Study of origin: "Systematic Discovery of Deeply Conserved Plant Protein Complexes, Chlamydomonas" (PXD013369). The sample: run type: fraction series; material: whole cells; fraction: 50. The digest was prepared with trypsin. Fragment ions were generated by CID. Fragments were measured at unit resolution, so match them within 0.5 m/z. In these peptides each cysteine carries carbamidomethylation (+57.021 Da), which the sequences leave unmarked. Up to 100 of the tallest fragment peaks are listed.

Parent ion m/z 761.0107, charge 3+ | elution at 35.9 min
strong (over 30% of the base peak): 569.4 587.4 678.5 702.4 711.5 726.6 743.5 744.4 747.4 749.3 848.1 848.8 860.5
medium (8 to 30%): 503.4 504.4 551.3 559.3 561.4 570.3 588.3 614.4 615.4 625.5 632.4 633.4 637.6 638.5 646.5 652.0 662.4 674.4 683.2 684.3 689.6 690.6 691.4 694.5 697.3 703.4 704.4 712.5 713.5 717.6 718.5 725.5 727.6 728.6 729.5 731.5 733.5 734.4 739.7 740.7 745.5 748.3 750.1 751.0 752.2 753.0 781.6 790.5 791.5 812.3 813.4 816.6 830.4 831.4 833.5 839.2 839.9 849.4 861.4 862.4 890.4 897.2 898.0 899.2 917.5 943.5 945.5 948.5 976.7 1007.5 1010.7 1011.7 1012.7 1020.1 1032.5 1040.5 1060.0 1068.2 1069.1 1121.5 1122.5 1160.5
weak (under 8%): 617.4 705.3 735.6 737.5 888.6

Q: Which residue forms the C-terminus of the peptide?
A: Lysine, K.

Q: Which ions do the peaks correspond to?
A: y4 = 503.4; b6-18 = 569.4; b6-18 13C = 570.3; b6 = 587.4; b6 13C = 588.3; y5-18 = 614.4; y10^2 = 625.5; y5 = 632.4; b7 or b13-18^2 = 702.4; b13^2 = 711.5; y12^2 = 726.6; y6 = 747.4; y6 13C = 748.3; y13^2 = 790.5; b8 = 830.4; b8 13C = 831.4; y14^2 = 848.1; y7 = 860.5; y7 13C = 861.4; y15-18^2 = 888.6; b9 = 917.5; y17^2 = 976.7; y8 = 1007.5; y18^2 = 1020.1; b10 = 1032.5; b19^2 = 1068.2; y9 = 1121.5; b11 = 1160.5

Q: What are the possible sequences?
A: LESGTVDQSDQNM(+15.99)LDEDQLK
Est. probability: 0.99
Other candidates: none found